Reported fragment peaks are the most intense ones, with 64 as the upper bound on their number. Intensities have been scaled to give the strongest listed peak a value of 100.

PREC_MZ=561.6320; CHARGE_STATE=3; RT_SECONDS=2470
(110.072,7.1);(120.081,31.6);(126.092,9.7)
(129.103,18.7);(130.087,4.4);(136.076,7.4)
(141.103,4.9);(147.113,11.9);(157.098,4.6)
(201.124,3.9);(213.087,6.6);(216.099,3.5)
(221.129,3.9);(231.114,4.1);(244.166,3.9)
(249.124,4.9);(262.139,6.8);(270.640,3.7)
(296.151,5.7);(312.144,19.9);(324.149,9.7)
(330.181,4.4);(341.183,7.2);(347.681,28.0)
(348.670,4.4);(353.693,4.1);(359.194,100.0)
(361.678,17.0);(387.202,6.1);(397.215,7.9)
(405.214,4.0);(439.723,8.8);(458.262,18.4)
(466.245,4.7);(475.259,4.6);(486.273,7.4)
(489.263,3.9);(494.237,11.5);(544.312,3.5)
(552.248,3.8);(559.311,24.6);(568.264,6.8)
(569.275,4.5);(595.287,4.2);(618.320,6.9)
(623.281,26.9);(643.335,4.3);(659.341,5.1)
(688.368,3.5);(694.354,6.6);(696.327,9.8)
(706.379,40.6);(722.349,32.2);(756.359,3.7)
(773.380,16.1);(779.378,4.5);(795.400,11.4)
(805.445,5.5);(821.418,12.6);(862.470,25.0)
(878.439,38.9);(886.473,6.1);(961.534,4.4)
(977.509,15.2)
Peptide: [Acetyl]-KEGHEVVGVFTVPDK
Estimated confidence: 0.98
Alternative assignments: none
Precursor mass error: +3.9 ppm
Protein: Cytosolic 10-formyltetrahydrofolate dehydrogenase (ALDH1L1, O75891)
Species: Homo sapiens
Measured neutral mass: 1681.874 Da
Assigned peaks: {"110.072": "immonium H", "120.081": "immonium F", "129.103": "y1-18", "130.087": "y1-17", "147.113": "y1", "157.098": "int VG", "201.124": "int TV", "213.087": "int PD", "221.129": "int FT-28", "231.114": "int FT-18", "249.124": "int FT", "262.139": "y2", "312.144": "b5^2", "341.183": "y3-18", "353.693": "y6^2", "359.194": "y3", "361.678": "b6^2", "405.214": "int GVFT", "439.723": "b8^2", "458.262": "y4", "466.245": "a4", "494.237": "b4", "559.311": "y5", "595.287": "a5", "623.281": "b5", "688.368": "y6-18", "694.354": "a6", "706.379": "y6", "722.349": "b6", "805.445": "y7", "821.418": "b7", "862.470": "y8", "878.439": "b8", "961.534": "y9", "977.509": "b9"}

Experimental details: The sample derives from Homo sapiens. The protease used was trypsin. Ions fragmented via HCD.